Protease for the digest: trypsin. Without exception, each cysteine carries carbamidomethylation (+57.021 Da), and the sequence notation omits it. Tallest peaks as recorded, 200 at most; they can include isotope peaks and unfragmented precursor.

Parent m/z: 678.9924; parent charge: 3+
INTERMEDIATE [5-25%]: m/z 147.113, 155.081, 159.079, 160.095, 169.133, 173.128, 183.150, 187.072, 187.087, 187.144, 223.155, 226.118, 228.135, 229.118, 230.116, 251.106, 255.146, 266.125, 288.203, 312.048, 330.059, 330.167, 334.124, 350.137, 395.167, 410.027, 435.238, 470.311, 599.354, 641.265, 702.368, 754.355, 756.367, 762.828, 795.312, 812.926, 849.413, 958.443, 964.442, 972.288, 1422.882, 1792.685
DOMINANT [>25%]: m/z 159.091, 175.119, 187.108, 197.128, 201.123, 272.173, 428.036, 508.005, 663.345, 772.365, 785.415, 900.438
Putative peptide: AGHEYTLWLDGEEVM[Oxidation]IR
Match probability: 50%
Close rivals: AGHEYTIWIDGEEVM[Oxidation]IR (50%)
I/L variants: identical fragment masses.
Neutral mass: 2033.955 Da
Ions assigned (first sequence):
  175.119 y1 +R
  288.203 y2 +I
  435.238 y3 +M[Oxidation]
  663.345 y5 +EV
  849.413 y7 +GE
  964.442 y8 +D
  266.125 b3 +AGH
  395.167 b4 +E
  772.365 b7 +YTL
  958.443 b8 +W
  470.311 y4-CH4SO
  599.354 y5-CH4SO
  785.415 y7-CH4SO
  900.438 y8-CH4SO
  641.265 b6-H2O
  754.355 b7-H2O
  159.091 Imm-W
  160.095 Imm-W M+1